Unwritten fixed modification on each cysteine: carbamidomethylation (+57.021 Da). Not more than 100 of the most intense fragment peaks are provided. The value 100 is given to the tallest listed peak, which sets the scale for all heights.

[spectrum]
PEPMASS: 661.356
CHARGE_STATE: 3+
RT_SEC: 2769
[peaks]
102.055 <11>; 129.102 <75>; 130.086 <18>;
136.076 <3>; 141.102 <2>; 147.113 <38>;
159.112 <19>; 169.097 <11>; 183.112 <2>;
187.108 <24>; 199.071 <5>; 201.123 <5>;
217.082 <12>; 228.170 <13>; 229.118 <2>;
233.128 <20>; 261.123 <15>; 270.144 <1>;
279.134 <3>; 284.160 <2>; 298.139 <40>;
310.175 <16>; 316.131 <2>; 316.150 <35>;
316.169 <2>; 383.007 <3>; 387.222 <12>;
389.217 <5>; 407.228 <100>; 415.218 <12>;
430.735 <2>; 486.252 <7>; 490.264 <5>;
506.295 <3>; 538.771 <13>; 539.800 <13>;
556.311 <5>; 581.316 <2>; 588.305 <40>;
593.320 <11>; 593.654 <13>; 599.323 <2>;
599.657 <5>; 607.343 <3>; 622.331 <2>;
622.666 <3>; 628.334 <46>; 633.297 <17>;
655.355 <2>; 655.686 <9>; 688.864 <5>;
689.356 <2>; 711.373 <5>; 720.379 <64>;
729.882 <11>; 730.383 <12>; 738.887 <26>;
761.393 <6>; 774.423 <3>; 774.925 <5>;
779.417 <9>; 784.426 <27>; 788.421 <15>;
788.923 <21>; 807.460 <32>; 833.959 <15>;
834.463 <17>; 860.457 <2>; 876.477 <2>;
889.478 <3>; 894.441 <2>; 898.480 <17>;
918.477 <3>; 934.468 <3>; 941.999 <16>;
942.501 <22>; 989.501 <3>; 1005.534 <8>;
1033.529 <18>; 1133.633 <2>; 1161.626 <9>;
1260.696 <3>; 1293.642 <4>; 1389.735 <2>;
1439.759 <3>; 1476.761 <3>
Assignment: VSEVKPTYRN(deam)SITVPYK (0.99)
Mods: deamidation on N10 | Calculated monoisotopic mass: 1981.0520 Da | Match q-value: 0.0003 | Protein: Transcriptional activator protein Pur-alpha (Pura, P42669) | Location: 245-261 | Organism: Mus musculus | Observed mass: 1981.046 Da | Order not shown by the fragments: P6-Y8, R9-N10, S11-I12
Ions assigned: 102.055 imm(E); 129.102 y1-H2O; 130.086 y1-NH3; 136.076 imm(Y); 147.113 y1; 159.112 a2; 169.097 b2-H2O; 183.112 internal SI-H2O; 187.108 b2; 199.071 internal SE-H2O; 201.123 internal SI; 217.082 internal SE; 228.170 internal VK; 229.118 internal EV; 233.128 internal PY-CO; 261.123 internal PY; 298.139 b3-H2O; 310.175 y2; 316.150 b3; 387.222 a4; 389.217 y3-H2O; 407.228 y3; 415.218 b4; 490.264 internal KPTY; 506.295 y4; 539.800 y9 2+; 556.311 y14 3+; 588.305 b10 2+; 599.323 y15 3+; 607.343 y5; 628.334 y16 3+; 633.297 internal PTYRN(deam); 655.355 precursor-H2O 3+; 655.686 precursor-NH3 3+; 711.373 y12-H2O 2+; 720.379 y12 2+; 729.882 b13-H2O 2+; 730.383 b13-H2O 2+ 13C; 738.887 b13 2+; 779.417 b14-H2O 2+; 784.426 y13 2+; 788.421 b14 2+; 788.923 b14 2+ 13C; 807.460 y7; 833.959 y14 2+; 834.463 y14 2+ 13C; 889.478 y15-H2O 2+; 898.480 y15 2+; 918.477 b16 2+; 941.999 y16 2+; 942.501 y16 2+ 13C; 1439.759 y12; 1476.761 b13

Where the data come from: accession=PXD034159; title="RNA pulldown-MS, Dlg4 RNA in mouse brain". Derived from Mus musculus. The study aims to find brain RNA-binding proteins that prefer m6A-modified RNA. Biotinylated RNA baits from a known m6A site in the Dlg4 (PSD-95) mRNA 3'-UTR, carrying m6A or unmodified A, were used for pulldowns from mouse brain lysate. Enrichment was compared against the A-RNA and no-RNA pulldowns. Sample conditions: material: brain lysate; extract: RNA pulldown eluate (biotin elution). The digesting enzyme was trypsin. What were the spectra measured on? Q Exactive HF.